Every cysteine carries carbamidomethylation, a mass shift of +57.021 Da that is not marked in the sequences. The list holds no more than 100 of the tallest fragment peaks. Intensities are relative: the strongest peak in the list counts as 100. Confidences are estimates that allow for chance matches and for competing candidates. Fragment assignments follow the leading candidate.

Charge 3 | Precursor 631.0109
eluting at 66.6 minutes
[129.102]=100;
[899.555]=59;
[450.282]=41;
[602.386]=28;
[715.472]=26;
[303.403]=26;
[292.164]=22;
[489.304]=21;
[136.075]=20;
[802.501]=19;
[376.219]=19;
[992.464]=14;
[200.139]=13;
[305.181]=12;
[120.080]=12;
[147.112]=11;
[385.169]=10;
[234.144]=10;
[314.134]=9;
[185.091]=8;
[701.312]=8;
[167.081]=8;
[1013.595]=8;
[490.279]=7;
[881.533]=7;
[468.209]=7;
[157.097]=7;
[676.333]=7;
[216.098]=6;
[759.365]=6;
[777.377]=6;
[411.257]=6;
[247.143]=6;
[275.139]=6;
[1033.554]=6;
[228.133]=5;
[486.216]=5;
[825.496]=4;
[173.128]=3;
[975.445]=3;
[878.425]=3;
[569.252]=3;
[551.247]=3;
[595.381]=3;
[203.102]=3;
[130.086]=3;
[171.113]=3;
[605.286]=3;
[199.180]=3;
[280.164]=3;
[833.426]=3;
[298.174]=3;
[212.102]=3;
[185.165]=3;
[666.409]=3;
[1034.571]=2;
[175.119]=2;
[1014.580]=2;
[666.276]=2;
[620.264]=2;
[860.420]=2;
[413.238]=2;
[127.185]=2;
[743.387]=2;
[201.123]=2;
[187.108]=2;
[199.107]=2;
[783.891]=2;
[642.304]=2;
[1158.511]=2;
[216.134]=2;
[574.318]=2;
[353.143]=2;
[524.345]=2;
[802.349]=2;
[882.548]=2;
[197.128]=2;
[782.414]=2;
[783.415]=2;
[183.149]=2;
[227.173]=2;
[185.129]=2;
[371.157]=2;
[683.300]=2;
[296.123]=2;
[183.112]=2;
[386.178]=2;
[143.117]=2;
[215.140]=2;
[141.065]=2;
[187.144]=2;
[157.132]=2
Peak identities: 147.112 [y1 +K], 234.144 [y2 +S], 305.181 [y3 +A], 376.219 [y4 +A], 489.304 [y5 +L], 602.386 [y6 +L], 715.472 [y7 +L], 802.501 [y8 +S], 899.555 [y9 +P], 450.282 [y9++], 1013.595 [y10 +N], 292.164 [b2 +YK], 605.286 [b5 +PTD], 676.333 [b6 +A], 777.377 [b7 +T], 878.425 [b8 +T], 992.464 [b9 +N], 129.102 [y1-H2O], 130.086 [y1-NH3], 216.134 [y2-H2O], 881.533 [y9-H2O], 743.387 [y15-NH3++], 275.139 [b2-NH3], 759.365 [b7-H2O], 860.420 [b8-H2O], 975.445 [b9-NH3], 157.097 [PS-CO internal], 157.132 [LA-CO internal], 167.081 [PS-H2O internal], 171.113 [PT-CO internal], 173.128 [SL-CO internal], 183.112 [SL-H2O internal], 185.091 [PS internal], 185.129 [LA internal], 199.107 [PT internal], 201.123 [SL internal], 203.102 [TT internal], 212.102 [NP internal], 216.098 [TN internal], 280.164 [PSL-H2O internal], 296.123 [PTD-H2O internal], 298.174 [PSL internal], 314.134 [PTD internal], 385.169 [PTDA internal], 411.257 [PSLL internal], 486.216 [PTDAT internal], 524.345 [PSLLL internal], 595.381 [PSLLLA internal], 136.075 [imm Y]
ID: YKPTDATTNPSLLLAASK, 99%
PTMs: none
Calculated mass: 1890.0098 Da
Error: +0.5 ppm
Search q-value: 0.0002
Organism: Stylophora pistillata
Measured neutral mass: 1890.011 Da

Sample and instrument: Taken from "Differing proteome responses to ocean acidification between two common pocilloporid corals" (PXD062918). Sample source (organism): Stylophora pistillata. The study asks how two pocilloporid corals, Stylophora pistillata and Pocillopora damicornis, adjust their proteomes to ocean acidification. Colonies were kept for about two months in seawater at control (~480 ppm), moderate (~940 ppm) or high (~2800 ppm) pCO2, and whole-body tissue was analysed by label-free quantitative proteomics with three or more replicates per species and treatment. Conditions of this sample: material: whole body tissue; treatment: seawater pCO2 ~480 ppm (control); time: 62 days; medium: seawater at 28 C; method: Q Exactive HF, label-free. Protease for the digest: trypsin. Precursor fragmentation: HCD.